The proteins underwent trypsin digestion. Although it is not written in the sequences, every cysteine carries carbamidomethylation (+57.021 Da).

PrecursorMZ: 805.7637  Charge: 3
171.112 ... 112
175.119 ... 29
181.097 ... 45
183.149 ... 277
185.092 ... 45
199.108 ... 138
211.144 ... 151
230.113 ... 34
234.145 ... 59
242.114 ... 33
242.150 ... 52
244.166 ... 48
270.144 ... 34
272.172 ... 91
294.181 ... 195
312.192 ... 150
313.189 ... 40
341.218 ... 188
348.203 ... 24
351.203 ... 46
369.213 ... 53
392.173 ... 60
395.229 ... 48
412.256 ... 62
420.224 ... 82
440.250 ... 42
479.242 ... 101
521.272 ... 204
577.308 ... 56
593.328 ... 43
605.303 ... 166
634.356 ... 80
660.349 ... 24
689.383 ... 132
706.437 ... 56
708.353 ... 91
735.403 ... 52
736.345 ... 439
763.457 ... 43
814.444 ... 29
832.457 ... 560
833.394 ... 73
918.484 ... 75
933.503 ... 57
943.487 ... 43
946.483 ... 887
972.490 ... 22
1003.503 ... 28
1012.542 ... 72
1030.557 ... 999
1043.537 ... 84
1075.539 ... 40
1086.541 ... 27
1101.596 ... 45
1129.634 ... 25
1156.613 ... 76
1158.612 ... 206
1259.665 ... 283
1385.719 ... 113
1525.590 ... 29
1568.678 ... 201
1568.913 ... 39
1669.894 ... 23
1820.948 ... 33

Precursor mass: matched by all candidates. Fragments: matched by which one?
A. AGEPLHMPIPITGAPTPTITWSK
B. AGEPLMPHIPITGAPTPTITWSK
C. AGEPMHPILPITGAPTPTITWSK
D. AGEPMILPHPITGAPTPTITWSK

A, i.e. AGEPLHMPIPITGAPTPTITWSK. b and y ions matched: 18 for A, 16 for B, 16 for C and 15 for D.

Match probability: 0.99
Labelled peaks: 171.112 is internal PT-28 | 181.097 is internal PT-18 | 183.149 is internal PL-28 | 199.108 is internal PT | 211.144 is internal PL | 230.113 is a3 | 234.145 is y2 | 270.144 is internal APT | 294.181 is internal PIT-18 | 312.192 is internal PIT | 348.203 is internal PLH | 369.213 is internal PITG | 420.224 is y3 | 440.250 is internal PITGA | 479.242 is internal PLHM | 521.272 is y4 | 577.308 is a6 | 605.303 is b6 | 634.356 is y5 | 689.383 is internal PLHMPI | 708.353 is a7 | 735.403 is y6 | 736.345 is b7 | 814.444 is y7-18 | 832.457 is y7 | 833.394 is b8 | 918.484 is a9 | 933.503 is y8 | 946.483 is b9 | 1012.542 is y9-18 | 1030.557 is y9 | 1043.537 is b10 | 1101.596 is y10 | 1156.613 is b11 | 1158.612 is y11 | 1259.665 is y12 | 1385.719 is b14